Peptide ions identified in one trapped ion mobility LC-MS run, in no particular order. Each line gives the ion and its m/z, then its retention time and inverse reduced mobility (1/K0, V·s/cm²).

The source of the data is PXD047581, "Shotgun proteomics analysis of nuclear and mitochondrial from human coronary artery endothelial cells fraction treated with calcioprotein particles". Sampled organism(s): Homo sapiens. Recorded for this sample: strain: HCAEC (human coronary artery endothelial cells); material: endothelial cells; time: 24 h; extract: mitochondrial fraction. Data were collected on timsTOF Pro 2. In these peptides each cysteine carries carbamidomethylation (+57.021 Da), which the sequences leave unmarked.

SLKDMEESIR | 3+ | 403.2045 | 17.2 min | 0.758
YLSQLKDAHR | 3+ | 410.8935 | 8.8 min | 0.724
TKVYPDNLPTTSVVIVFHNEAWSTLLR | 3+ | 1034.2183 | 49.8 min | 1.200
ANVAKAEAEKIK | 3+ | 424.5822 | 7.7 min | 0.738
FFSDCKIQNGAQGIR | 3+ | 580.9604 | 19.6 min | 0.815
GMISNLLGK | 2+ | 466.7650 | 29.6 min | 0.822
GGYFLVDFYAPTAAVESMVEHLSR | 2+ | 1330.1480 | 53.4 min | 1.371
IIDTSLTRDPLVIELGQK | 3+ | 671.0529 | 41.5 min | 0.878
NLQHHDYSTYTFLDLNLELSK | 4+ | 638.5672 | 42.6 min | 0.900
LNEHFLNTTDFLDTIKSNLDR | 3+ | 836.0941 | 46.1 min | 1.019
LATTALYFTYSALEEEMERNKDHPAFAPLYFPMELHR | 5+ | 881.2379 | 51.3 min | 1.101
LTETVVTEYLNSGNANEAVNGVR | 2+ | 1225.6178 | 37.9 min | 1.253
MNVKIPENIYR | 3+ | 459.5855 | 24.7 min | 0.823
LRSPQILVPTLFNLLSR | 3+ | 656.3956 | 51.4 min | 0.860
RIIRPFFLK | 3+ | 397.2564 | 23.5 min | 0.771
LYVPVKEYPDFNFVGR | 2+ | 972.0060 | 40.9 min | 1.165
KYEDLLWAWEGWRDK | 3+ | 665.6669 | 43.3 min | 0.921
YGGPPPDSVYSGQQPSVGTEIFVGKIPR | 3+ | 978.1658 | 39.0 min | 1.018
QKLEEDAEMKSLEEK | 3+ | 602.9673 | 14.4 min | 0.873
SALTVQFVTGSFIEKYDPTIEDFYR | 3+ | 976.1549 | 51.0 min | 1.048
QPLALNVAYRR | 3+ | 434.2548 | 19.9 min | 0.772
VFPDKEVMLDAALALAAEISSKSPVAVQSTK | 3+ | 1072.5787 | 52.3 min | 1.287
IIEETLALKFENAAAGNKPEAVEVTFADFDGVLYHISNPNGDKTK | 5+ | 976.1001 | 50.5 min | 1.159
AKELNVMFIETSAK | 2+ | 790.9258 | 29.0 min | 1.047
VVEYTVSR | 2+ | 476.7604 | 11.6 min | 0.808
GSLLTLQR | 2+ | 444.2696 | 21.3 min | 0.800
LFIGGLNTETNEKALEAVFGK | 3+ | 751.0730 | 46.4 min | 0.934
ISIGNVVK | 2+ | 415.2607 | 20.0 min | 0.751